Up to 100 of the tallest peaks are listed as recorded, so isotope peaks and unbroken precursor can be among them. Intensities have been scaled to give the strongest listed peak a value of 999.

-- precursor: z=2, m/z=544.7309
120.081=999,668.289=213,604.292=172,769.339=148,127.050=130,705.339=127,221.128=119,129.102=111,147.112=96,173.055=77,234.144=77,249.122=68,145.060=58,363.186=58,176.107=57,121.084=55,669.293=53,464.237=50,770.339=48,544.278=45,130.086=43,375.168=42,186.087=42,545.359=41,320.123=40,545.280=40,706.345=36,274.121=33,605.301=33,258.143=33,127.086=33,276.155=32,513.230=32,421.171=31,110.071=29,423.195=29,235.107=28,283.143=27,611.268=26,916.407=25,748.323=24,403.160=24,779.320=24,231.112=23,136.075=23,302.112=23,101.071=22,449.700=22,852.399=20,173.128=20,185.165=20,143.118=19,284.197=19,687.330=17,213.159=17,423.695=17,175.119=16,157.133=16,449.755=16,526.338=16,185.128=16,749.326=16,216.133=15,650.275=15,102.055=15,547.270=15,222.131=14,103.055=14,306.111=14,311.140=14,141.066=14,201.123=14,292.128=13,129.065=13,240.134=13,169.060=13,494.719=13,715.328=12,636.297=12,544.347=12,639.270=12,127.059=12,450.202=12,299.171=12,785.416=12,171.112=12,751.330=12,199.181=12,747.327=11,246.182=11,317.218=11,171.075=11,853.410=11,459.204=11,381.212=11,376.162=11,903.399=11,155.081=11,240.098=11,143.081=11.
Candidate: GDFTGM(ox)TSEK, 99%
Modified residues: oxidation on M6 | Formula: C44H69N11O19S | Calculated monoisotopic mass: 1087.4492 Da | Precursor mass error: -1.8 ppm | Share of listed intensity explained: 67% | Order not fixed by the main ion series: G1-D2
Labelled peaks: 147.112 y1+, 276.155 y2+, 363.186 y3+, 464.237 y4+, 611.268 y5+, 668.289 y6+, 769.339 y7+, 916.407 y8+, 173.055 b2+, 320.123 b3+, 421.171 b4+, 129.102 y1-H2O+, 130.086 y1-NH3+, 258.143 y2-H2O+, 547.270 y5-CH4SO+, 604.292 y6-CH4SO+, 650.275 y6-H2O+, 705.339 y7-CH4SO+, 751.330 y7-H2O+, 449.700 y8-H2O++, 302.112 b3-H2O+, 403.160 b4-H2O+, 145.060 a2+, 292.128 a3+, 221.128 internal-FT-CO, 231.112 internal-FT-H2O, 249.122 internal-FT, 306.111 internal-TGM(ox), 102.055 Imm-E, 120.081 Imm-F, 121.084 Imm-F iso1, 222.131 internal-FT-CO iso1, 450.202 y8-H2O++ iso1, 669.293 y6+ iso1, 706.345 y7-CH4SO+ iso1, 770.339 y7+ iso1

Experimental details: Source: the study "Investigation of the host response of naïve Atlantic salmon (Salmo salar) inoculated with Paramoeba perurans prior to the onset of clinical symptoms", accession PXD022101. Sample organism: Salmo salar. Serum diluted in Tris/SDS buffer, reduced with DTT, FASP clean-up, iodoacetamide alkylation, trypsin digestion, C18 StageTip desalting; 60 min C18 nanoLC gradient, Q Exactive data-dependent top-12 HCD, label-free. Sample details: material: blood serum. Proteins were cut into peptides with trypsin. Setup: Q Exactive, HCD.